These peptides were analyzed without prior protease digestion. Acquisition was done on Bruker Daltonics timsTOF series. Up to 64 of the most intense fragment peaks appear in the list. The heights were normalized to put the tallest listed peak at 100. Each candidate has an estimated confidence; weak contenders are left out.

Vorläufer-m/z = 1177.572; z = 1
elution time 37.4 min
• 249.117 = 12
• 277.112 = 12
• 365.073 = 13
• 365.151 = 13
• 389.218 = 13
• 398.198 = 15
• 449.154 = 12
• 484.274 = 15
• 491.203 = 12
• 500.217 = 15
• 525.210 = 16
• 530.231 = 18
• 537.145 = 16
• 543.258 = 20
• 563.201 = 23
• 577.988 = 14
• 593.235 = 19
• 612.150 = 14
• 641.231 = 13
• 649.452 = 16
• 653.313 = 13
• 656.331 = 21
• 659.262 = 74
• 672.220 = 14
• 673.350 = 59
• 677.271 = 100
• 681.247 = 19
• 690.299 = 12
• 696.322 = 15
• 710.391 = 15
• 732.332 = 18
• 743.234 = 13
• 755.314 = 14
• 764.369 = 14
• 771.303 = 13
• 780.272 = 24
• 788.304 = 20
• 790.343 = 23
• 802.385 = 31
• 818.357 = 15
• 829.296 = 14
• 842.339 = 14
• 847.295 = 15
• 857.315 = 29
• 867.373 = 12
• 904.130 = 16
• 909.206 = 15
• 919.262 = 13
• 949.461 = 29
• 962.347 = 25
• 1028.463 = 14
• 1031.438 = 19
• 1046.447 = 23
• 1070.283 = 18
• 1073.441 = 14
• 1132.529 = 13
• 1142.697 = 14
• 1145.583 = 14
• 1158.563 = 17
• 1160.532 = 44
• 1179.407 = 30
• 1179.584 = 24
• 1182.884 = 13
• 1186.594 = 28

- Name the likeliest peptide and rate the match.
  EVFEGDIQQL - 0.99

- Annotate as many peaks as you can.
  677.27 b(6); 659.26 b(6)-H2O; 673.35 y(6); 1160.53 parent-NH3; 802.39 y(7); 949.46 y(8); 1046.45 b(9); 790.34 b(7); 656.33 y(6)-NH3; 1028.46 b(9)-H2O

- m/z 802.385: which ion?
  It is y(7) at m/z 802.385: the last 7 residues (EGDIQQL), charge 1+.

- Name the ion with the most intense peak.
  m/z 677.271 is b(6): the first 6 residues (EVFEGD), charge 1+.